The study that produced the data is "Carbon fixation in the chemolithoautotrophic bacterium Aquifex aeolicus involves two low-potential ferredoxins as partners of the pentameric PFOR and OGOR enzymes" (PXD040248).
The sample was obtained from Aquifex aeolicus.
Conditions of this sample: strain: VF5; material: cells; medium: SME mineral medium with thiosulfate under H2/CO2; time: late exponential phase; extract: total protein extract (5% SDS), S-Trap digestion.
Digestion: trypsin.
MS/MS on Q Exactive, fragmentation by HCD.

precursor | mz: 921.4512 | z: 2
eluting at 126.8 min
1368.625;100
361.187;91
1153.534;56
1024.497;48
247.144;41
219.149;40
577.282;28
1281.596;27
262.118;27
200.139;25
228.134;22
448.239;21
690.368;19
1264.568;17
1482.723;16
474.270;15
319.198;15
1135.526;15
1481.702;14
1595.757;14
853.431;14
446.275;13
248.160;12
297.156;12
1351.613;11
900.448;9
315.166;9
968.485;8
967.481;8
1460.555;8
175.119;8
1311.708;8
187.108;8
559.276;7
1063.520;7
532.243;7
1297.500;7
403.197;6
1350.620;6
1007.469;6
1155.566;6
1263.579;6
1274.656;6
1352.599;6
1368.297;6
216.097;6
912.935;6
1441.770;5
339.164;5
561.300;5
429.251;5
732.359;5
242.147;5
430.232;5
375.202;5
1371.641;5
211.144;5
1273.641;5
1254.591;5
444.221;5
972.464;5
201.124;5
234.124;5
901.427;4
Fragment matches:
y2 +TK 248.16
y3 +A 319.20
y4 +E 448.24
y5 +E 577.28
y6 +L 690.37
y7 +Y 853.43
y8 +N 967.48
y9 +G 1024.50
y10 +E 1153.53
y11 +Q 1281.60
y12 +S 1368.63
y13 +L 1481.70
y14 +N 1595.76
b2 +VF 247.14
b3 +N 361.19
b4 +L 474.27
b5 +S 561.30
y4-H2O 430.23
y5-H2O 559.28
y9-NH3 1007.47
y11-H2O 1263.58
y11-NH3 1264.57
y12-H2O 1350.62
y13-H2O++ 732.36
a2 219.15
a4 446.28
parent-NH3++ 912.94
int(NL-CO) 200.14
int(LS) 201.12
int(SQ) 216.10
int(NL) 228.13
int(FN-CO) 234.12
int(FN) 262.12
int(NLS-H2O) 297.16
int(NLS) 315.17
int(FNL) 375.20
y8 isotope 968.49
Peptide matches:
* VFNLSQEGNYLEEATK: 99%
Molecular formula: C81H124N20O29 | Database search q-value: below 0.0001 | Protein: Spermatogenesis-associated protein 20-like TRX domain-containing protein (aq_2146, O67902) | Protein positions: 352-367 | Precursor neutral mass: 1840.888 Da